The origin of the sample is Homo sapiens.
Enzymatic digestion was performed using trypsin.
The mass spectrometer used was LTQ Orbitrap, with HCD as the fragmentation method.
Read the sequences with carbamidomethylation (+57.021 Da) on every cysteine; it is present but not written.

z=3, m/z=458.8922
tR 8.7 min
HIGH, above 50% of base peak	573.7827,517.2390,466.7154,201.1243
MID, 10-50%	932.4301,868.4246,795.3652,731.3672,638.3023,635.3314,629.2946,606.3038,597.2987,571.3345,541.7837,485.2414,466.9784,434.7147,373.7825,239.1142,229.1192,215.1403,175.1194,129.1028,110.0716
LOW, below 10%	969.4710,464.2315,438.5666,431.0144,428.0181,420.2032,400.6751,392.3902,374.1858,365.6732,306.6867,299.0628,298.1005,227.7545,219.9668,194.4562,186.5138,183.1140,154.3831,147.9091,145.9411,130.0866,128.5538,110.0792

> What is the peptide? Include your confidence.
VEITHCGQM(ox)KR, probability 0.99

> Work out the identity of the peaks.
175.1194 = y(1) +R, 635.3314 = y(5), 795.3652 = y(6) +C, 932.4301 = y(7) +H, 466.7154 = y(7)^2+, 517.2390 = y(8)^2+ +T, 573.7827 = y(9)^2+ +I, 638.3023 = y(10)^2+ +E, 229.1192 = b(2) +VE, 571.3345 = y(5)-64, 731.3672 = y(6)-64, 868.4246 = y(7)-64, 434.7147 = y(7)-64^2+, 969.4710 = y(8)-64, 485.2414 = y(8)-64^2+, 541.7837 = y(9)-64^2+, 606.3038 = y(10)-64^2+, 629.2946 = y(10)-18^2+, 201.1243 = a(2), 215.1403 = int. IT, 239.1142 = int. TH, 298.1005 = int. HC, 110.0716 = immonium H